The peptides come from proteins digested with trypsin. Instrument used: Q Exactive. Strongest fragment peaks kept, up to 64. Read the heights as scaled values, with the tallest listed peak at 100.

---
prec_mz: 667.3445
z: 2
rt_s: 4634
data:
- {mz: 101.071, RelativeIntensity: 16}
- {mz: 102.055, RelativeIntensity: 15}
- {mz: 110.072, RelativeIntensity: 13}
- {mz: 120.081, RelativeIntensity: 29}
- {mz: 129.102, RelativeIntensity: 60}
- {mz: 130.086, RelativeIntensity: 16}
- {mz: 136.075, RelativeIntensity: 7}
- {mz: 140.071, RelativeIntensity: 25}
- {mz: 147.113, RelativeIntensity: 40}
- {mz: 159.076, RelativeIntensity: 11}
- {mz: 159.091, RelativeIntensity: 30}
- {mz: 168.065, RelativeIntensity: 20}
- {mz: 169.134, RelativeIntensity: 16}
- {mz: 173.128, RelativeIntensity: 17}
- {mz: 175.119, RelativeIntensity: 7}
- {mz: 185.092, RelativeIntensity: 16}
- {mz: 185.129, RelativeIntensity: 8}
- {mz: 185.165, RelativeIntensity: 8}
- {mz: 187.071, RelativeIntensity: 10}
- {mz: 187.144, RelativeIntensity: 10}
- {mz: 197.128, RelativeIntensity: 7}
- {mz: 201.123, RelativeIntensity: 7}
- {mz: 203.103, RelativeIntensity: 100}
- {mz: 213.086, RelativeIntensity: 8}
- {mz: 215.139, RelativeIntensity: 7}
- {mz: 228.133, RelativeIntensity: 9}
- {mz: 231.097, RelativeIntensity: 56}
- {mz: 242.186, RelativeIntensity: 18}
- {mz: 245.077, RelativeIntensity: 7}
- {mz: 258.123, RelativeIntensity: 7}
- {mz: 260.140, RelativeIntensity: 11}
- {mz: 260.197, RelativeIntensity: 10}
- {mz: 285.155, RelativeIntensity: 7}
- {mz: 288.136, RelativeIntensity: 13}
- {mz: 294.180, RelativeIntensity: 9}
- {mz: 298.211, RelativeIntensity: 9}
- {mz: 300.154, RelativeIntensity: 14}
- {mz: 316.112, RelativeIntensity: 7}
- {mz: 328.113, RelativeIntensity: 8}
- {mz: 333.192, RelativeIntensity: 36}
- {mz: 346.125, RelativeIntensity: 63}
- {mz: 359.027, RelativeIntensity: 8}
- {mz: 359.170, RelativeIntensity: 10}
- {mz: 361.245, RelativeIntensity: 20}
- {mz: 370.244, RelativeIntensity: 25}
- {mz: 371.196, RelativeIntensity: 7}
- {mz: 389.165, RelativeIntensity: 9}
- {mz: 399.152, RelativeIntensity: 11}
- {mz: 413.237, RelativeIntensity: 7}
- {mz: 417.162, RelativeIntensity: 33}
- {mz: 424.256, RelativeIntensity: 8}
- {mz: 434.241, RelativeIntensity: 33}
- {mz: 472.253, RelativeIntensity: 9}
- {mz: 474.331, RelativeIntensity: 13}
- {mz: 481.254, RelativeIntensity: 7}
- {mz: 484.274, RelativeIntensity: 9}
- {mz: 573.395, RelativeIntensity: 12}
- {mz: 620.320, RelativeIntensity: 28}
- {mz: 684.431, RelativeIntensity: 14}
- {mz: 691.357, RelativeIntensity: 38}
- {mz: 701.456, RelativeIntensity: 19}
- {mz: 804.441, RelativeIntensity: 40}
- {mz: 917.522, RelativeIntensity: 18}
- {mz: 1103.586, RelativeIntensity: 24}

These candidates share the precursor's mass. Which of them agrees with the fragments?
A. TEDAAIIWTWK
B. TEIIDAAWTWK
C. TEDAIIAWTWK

TEDAIIAWTWK, option C. b and y ions matched: 9 for A, 7 for B and 11 for C.

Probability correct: 99%
Assignments: immonium E 102.055, y1-18 129.102, y1-17 130.086, y1 147.113, internal DA-28 159.076, immonium W 159.091, internal AI 185.129, internal DA 187.071, a2 203.103, b2-18 213.086, b2 231.097, internal ED 245.077, internal AW 258.123, internal WT-28 260.140, internal WT 288.136, internal AII 298.211, internal DAI 300.154, internal EDA 316.112, b3-18 328.113, y2 333.192, b3 346.125, internal AWT 359.170, a4 389.165, b4-18 399.152, internal DAII 413.237, b4 417.162, y3 434.241, internal IAWT 472.253, y4 620.320, y5 691.357, y6 804.441, y7 917.522, y9 1103.586